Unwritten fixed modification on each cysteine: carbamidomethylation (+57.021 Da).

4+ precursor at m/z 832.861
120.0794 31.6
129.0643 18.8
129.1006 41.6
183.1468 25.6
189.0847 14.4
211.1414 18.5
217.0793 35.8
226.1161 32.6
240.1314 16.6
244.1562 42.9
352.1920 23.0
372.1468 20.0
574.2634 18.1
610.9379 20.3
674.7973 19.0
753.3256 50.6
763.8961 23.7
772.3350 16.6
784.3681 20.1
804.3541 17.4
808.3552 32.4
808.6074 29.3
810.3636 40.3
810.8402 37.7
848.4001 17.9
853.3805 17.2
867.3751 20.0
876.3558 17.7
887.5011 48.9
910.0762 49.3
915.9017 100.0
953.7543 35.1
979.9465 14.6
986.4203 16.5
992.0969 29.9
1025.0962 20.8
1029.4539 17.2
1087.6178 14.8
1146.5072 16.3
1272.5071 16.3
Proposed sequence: unassigned

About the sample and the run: Sample: Homo sapiens. Spectra from Orbitrap Fusion.